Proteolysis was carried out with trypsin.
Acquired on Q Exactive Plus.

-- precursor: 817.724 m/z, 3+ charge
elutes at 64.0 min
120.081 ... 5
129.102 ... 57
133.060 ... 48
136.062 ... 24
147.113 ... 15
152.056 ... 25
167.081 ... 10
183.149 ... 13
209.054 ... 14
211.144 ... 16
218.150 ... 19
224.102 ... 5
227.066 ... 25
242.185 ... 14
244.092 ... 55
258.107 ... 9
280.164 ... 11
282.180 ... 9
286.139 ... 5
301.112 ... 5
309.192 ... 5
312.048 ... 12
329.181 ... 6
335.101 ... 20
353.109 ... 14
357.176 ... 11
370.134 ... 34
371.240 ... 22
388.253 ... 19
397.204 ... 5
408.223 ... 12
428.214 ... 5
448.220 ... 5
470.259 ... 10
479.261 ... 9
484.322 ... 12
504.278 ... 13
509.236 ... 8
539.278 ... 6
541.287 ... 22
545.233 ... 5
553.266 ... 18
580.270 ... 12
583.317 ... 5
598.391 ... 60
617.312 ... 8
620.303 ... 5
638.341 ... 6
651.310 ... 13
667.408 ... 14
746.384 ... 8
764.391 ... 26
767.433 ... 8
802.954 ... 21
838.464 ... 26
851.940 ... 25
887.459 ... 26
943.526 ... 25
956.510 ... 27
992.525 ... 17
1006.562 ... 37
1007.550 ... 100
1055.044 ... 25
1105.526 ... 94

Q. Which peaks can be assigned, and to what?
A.
- 129.102: y1-H2O
- 147.113: y1
- 183.149: int. PL-CO
- 211.144: int. PL
- 218.150: y2
- 227.066: b2-NH3
- 242.185: int. LK
- 244.092: b2
- 258.107: int. AAD
- 282.180: int. PLA
- 286.139: int. ADV
- 301.112: b3
- 357.176: int. AADV
- 370.134: b4-H3PO4
- 388.253: y4
- 504.278: y10-H3PO4(2+)
- 539.278: int. PLAAAD
- 553.266: y10(2+)
- 580.270: b6-H3PO4
- 598.391: y6
- 617.312: y11(2+)
- 651.310: b7-H3PO4
- 667.408: y7-H3PO4
- 767.433: y15-H3PO4(2+)
- 802.954: y16-H3PO4(2+)
- 838.464: y17-H3PO4(2+)
- 851.940: y16(2+)
- 887.459: y17(2+)
- 992.525: y19(2+)
- 1007.550: y10-H3PO4
- 1105.526: y10

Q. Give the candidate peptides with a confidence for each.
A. {"DQGS[Phospho]PLAAADVLKPQDS[Phospho]PLGLAK": 0.99}